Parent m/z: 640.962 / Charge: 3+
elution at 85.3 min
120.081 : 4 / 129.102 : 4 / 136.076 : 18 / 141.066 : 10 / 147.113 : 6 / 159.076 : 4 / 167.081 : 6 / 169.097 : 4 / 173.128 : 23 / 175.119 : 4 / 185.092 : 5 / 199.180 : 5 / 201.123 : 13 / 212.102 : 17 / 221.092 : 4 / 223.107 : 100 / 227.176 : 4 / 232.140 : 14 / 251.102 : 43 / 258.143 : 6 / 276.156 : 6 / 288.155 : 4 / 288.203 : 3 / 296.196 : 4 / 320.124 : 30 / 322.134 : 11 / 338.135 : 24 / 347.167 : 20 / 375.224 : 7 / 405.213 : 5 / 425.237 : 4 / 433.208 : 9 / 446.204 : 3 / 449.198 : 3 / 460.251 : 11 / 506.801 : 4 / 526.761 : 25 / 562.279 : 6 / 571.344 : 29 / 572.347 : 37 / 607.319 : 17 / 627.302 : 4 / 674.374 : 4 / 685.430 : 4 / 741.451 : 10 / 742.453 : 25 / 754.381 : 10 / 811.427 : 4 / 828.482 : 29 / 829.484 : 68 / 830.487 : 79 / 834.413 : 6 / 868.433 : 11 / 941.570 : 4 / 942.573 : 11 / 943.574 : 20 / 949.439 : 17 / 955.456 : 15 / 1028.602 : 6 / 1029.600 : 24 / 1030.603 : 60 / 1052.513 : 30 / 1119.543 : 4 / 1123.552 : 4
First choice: SYAMPAM[Oxidation]ENVALWHER, likely; or SYAM[Oxidation]PAMENVALWHER, unlikely
The fragments leave the site open.
Measured neutral mass: 1919.864 Da
Peaks accounted for (top candidate): 136.076 (imm Y); 175.119 (y1); 223.107 (a2); 251.102 (b2); 322.134 (b3); 627.302 (y4); 811.427 (y6)
Looks chimeric with: SYSISGIPVVEK [z=2] - 147.113 (y1); 276.156 (y2); 338.135 (b3); 375.224 (y3); 571.344 (y5); 741.451 (y7); 828.482 (y8); 941.570 (y9); 1028.602 (y10)

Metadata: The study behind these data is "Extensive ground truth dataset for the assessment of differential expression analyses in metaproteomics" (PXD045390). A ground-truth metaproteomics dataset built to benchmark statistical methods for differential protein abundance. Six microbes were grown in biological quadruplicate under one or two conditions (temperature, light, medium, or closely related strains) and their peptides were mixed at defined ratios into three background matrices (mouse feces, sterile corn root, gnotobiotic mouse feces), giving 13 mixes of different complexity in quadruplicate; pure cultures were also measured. Proteolysis: trypsin. The spectra come from Orbitrap Exploris 480, and fragmentation was by HCD.